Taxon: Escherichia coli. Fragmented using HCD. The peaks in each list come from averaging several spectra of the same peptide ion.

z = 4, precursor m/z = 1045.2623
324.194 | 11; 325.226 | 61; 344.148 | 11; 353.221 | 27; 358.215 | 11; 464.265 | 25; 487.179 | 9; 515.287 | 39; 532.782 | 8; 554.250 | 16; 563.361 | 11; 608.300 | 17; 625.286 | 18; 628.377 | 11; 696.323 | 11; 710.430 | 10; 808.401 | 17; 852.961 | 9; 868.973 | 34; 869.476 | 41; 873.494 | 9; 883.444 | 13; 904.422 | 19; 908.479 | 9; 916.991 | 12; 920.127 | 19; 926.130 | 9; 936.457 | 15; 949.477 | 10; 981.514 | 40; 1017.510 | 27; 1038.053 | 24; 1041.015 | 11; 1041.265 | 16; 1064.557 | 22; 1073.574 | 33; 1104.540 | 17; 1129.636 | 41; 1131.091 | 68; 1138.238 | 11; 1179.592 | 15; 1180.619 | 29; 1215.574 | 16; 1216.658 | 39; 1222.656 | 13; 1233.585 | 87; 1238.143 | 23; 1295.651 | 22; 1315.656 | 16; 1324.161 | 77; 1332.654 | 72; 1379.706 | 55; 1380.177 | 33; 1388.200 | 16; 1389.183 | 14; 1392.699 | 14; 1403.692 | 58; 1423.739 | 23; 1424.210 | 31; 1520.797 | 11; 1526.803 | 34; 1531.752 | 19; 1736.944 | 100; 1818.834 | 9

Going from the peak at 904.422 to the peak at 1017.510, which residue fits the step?
A residue mass of 113.084, that of leucine or isoleucine (L/I), matches the observed gap of 113.088.

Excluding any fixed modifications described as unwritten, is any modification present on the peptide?
Reportable modification: yes; cyclisation to pyroglutamate on Q1.

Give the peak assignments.
464.265 is y4, 808.401 is y7, 936.457 is y8, 1064.557 is y9, 532.782 is y9++, 1179.592 is y10, 1392.699 is y12, 1520.797 is y13, 852.961 is y15++, 916.991 is y16++, 981.514 is y17++, 1038.053 is y18++, 1073.574 is y19++, 1131.091 is y20++, 1180.619 is y21++, 1238.143 is y22++, 1295.651 is y23++, 1324.161 is y24++, 1388.200 is y25++, 949.477 is y26+++, 324.194 is b3, 554.250 is b5, 625.286 is b6, 696.323 is b7, 904.422 is b9, 1017.510 is b10, 1104.540 is b11, 1233.585 is b12, 1332.654 is b13, 1403.692 is b14, 1531.752 is b15, 1818.834 is b18, 908.479 is y16-NH3++, 1215.574 is b12-H2O, 1041.015 is prec-NH3++++, 344.148 is internal IDD, 358.215 is internal KQT, 1041.265 is prec-NH3++++ isotope

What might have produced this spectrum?
Q(-17.03)VIDDAAAHLSEVAQGDDVDAIEQAIKNVDKQTQDFAAR
Probability correct: 99%